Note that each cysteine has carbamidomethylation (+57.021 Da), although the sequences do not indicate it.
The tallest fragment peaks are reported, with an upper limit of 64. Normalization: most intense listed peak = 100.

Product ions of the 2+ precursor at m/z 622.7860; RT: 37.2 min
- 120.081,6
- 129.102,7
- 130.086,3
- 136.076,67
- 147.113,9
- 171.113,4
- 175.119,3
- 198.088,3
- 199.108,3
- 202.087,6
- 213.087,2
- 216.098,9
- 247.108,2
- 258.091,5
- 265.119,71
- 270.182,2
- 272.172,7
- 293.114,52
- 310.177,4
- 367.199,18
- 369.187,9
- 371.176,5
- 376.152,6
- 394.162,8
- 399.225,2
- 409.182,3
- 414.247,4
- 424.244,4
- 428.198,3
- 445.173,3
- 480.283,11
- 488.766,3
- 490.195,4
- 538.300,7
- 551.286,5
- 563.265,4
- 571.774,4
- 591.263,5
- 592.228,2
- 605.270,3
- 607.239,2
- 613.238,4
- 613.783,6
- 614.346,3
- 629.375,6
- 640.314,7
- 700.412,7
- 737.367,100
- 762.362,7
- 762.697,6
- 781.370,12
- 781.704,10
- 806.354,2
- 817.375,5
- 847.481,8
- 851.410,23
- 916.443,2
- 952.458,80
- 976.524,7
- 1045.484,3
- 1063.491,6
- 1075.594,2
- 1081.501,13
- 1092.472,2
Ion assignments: 147.113: y1 | 310.177: y2 | 367.199: y3 | 480.283: y4 | 640.314: y5 | 737.367: y6 | 369.187: y6++ | 851.410: y7 | 952.458: y8 | 1081.501: y9 | 293.114: b2 | 394.162: b3 | 129.102: y1-H2O | 130.086: y1-NH3 | 1063.491: y9-H2O | 376.152: b3-H2O | 490.195: b4-H2O | 265.119: a2 | 613.783: precursor-H2O++ | 198.088: internal TN-H2O | 216.098: internal TN | 258.091: internal PC | 371.176: internal PCI | 428.198: internal PCIG | 591.263: internal PCIGY | 136.076: Imm-Y
Peptide: YETNPCIGYK (confident)
Chemical formula: C55H81N13O18S | Monoisotopic mass: 1243.5543 Da | Precursor neutral mass: 1243.557 Da | Residues whose order the peaks leave open: none
Probable second peptide in the scan: GIVEFASKPAAR, charge 2, m/z 623.35; its peaks: 171.113: b2 | 175.119: y1 | 270.182: b3 | 399.225: b4 | 414.247: y4 | 629.375: y6 | 700.412: y7 | 847.481: y8 | 976.524: y9 | 1075.594: y10

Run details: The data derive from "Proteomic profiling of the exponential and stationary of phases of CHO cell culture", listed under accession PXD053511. The material is from Cricetulus griseus. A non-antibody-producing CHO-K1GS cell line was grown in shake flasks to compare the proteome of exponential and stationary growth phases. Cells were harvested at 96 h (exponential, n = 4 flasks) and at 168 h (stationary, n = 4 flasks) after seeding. Protease used: trypsin. Which instrument and fragmentation? Orbitrap Eclipse and HCD.